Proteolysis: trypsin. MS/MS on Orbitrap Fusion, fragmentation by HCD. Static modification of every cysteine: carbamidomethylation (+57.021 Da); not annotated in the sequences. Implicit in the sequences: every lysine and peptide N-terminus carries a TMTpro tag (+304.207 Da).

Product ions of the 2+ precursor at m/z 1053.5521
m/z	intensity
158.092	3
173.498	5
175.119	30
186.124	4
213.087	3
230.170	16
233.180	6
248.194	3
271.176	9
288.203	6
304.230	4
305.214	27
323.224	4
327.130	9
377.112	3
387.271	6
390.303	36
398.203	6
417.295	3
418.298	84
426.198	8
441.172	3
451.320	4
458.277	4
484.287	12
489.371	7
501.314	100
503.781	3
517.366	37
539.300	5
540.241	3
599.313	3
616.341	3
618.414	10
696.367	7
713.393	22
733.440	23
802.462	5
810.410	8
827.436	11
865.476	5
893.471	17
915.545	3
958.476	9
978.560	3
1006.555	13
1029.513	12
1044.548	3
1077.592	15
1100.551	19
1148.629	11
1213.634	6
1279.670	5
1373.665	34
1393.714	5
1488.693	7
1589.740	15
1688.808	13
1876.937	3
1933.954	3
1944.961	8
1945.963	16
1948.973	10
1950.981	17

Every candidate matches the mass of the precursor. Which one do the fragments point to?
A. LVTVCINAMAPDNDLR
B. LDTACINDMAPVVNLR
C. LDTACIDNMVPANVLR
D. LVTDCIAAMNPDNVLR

D. Ion matches (b and y): 8 for A, 5 for B, 6 for C and 25 for D.

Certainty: near certain
Peak assignments:
mz,ion
501.31,y4
418.30,b1
517.37,b2
390.30,a1
1373.67,y12
175.12,y1
305.21,tag ion
733.44,b4
713.39,y6
1100.55,y10
893.47,b5
1589.74,y14
1077.59,b7
1688.81,y15
1006.56,b6
484.29,y4-NH3
1029.51,y9
827.44,y7
1148.63,b8
618.41,b3
327.13,internal-NPD
958.48,y8
271.18,y2-NH3
426.20,internal-PDNV
810.41,y7-NH3
489.37,a2
696.37,y6-NH3
1488.69,y13
1213.63,y11
288.20,y2
387.27,y3
865.48,a5
1393.71,b10
1279.67,b9
978.56,a6
599.31,y5-NH3
213.09,internal-PD
158.09,y1-NH3
377.11,internal-TDC
441.17,internal-NPDN
1044.55,precursor-H2O++
616.34,y5